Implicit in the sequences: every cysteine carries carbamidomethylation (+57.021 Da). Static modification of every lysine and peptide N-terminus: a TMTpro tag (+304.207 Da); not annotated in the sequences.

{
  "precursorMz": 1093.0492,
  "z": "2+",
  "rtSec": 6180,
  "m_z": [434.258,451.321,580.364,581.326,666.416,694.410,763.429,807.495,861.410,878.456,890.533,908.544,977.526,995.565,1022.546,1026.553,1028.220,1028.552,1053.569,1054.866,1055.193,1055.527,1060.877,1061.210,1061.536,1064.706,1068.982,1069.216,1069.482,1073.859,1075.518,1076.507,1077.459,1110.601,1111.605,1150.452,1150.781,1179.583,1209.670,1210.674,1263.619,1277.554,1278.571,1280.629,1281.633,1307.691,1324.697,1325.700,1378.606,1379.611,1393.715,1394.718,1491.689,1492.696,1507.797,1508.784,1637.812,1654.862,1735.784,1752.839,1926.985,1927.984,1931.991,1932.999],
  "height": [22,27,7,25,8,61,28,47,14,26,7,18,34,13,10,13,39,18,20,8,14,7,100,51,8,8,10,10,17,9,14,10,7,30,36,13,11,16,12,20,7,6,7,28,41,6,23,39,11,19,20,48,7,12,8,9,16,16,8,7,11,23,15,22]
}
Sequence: EFIITSDVDS(ph)NEK - 99%
Formula: C80[13C]14H152N17[15N]4O35P; Theoretical neutral mass: 2184.0848 Da; Mass error: -0.5 ppm; Explained intensity: 45%; Bonds covered: 12 of 12; Protein match: Uncharacterized protein (PF3D7_1014900, Q8IJP6); Location: 979-991; Precursor neutral mass: 2184.084 Da
Annotated peaks: 434.258 b1+, 451.321 y1+, 580.364 y2+, 581.326 b2+, 666.416 a3+, 694.410 b3+, 763.429 y4-H3PO4+, 807.495 b4+, 861.410 y4+, 878.456 y5-H3PO4+, 890.533 b5-H2O+, 908.544 b5+, 977.526 y6-H3PO4+, 995.565 b6+, 1110.601 b7+, 1111.605 b7+ iso1, 1179.583 y8-H3PO4+, 1209.670 b8+, 1277.554 y8+, 1280.629 y9-H3PO4+, 1281.633 y9-H3PO4+ iso1, 1324.697 b9+, 1378.606 y9+, 1393.715 b10-H3PO4+, 1491.689 b10+

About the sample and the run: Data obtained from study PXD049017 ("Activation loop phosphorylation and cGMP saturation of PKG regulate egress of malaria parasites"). The origin of the sample is Plasmodium falciparum 3D7. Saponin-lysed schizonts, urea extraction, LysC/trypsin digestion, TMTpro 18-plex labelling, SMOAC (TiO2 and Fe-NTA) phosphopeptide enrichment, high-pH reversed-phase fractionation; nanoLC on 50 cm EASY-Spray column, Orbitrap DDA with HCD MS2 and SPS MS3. The digesting enzyme was trypsin. Instrument = Orbitrap Eclipse; fragmentation = CID.